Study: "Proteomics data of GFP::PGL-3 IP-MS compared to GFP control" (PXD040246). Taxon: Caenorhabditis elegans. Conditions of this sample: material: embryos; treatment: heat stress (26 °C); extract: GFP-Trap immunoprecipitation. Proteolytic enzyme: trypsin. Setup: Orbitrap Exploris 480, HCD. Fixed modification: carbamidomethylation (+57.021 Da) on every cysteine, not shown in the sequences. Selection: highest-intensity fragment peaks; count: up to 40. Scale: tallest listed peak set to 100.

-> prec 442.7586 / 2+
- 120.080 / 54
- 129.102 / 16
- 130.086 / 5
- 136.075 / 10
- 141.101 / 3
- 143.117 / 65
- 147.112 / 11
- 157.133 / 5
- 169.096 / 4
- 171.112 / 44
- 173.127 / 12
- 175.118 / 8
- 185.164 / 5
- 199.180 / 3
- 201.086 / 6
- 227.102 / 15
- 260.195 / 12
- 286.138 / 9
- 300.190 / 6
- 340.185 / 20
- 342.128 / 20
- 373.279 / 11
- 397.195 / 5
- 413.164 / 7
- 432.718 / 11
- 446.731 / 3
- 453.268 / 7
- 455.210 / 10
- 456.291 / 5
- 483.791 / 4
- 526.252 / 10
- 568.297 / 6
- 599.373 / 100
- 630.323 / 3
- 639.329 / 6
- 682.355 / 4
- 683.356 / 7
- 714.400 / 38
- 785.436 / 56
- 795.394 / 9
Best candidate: VADPEILK - very high
Chemical formula: C40H69N9O13; Theoretical neutral mass: 883.5015 Da; Precursor error: +1.3 ppm; Cleavages seen: 6 of 7; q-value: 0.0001; Protein: CCR4-NOT transcription complex subunit 4 (ntl-4, W6RTE4); Position in protein: 119-126; Taxon: Caenorhabditis elegans; Measured neutral mass: 883.503 Da; Residues whose order the peaks leave open: P4-E5
Marked peaks: y1-H2O at 129.102 | y1-NH3 at 130.086 | a2 at 143.117 | y1 at 147.112 | b2 at 171.112 | internal-PE at 227.102 | y2 at 260.195 | b3 at 286.138 | y5++ at 300.190 | internal-PEI at 340.185 | internal-DPE at 342.128 | y3 at 373.279 | internal-ADPE at 413.164 | internal-PEIL at 453.268 | internal-DPEI at 455.210 | y5 at 599.373 | y6 at 714.400 | y7 at 785.436